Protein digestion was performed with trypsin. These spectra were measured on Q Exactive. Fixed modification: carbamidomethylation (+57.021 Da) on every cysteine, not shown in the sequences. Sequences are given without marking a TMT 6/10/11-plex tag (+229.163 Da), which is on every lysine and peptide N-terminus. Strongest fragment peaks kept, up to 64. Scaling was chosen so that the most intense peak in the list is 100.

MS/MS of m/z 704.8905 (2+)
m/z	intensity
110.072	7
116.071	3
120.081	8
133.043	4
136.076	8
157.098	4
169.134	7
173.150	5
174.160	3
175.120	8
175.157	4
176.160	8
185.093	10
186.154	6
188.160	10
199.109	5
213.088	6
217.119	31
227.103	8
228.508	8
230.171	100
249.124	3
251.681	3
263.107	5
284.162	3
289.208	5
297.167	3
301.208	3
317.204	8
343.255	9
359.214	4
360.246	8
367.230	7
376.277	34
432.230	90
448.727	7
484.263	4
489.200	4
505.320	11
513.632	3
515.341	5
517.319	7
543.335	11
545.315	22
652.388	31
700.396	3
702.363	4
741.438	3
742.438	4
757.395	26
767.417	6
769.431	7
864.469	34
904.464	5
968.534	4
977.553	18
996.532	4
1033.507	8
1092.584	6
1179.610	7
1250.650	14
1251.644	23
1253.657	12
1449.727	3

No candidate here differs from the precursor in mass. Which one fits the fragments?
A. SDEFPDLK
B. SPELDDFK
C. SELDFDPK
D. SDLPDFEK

Answer D: SDLPDFEK.

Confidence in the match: 0.99
Annotated peaks: 120.08: imm F; 185.09: internal-PD-CO; 213.09: internal-PD; 230.17: intact tag; 289.21: a1; 317.20: b1; 376.28: y1; 432.23: b2; 489.20: internal-PDFE; 505.32: y2; 517.32: a3; 545.32: b3; 652.39: y3; 757.40: b5; 767.42: y4; 864.47: y5; 904.46: b6; 977.55: y6; 1033.51: b7; 1092.58: y7